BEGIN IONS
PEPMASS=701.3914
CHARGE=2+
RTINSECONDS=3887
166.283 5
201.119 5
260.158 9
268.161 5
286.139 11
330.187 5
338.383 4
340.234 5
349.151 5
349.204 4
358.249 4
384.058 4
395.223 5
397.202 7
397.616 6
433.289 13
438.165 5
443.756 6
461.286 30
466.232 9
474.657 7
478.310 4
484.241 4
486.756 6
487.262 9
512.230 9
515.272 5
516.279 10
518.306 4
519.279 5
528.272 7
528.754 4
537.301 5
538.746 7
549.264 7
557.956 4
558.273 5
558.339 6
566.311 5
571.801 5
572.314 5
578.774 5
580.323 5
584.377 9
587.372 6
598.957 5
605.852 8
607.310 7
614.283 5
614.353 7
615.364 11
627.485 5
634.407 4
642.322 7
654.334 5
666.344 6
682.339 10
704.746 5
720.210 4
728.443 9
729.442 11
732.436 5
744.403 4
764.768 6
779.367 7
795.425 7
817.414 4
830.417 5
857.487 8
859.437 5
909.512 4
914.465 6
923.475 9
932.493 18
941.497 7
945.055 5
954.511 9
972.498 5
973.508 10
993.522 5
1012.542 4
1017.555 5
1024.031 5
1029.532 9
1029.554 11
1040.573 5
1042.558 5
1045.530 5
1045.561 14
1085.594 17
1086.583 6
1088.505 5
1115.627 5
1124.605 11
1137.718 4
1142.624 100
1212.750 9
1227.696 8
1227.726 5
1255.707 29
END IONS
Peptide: LPHLPGLEDLGIQ
Confidence in the match: 0.99
Modified residues: none; Formula: C64H104N16O19; Precursor mass error: +1.3 ppm; Backbone bonds with an ion: 9 of 12; Protein's organism: Homo sapiens; Precursor neutral mass: 1400.768 Da; Order taken from the database: L1-L4
Identified fragments: 260.158 is y2 | 286.139 is internal DLG | 330.187 is b3-H2O | 433.289 is a4 | 461.286 is b4 | 486.756 is b9^2 | 528.272 is y5-NH3 | 558.339 is b5 | 615.364 is b6 | 728.443 is b7 | 857.487 is b8 | 923.475 is y9-H2O | 941.497 is y9 | 954.511 is b9-H2O | 972.498 is b9 | 1085.594 is b10 | 1124.605 is b11-H2O | 1142.624 is b11 | 1255.707 is b12

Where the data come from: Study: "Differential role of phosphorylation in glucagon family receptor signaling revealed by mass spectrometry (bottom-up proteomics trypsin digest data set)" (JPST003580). The sample was taken from Homo sapiens. Recorded for this sample: strain: FreeStyle 293-F; material: cells; treatment: vehicle (DMSO); time: 10 min. The proteins were cleaved with trypsin.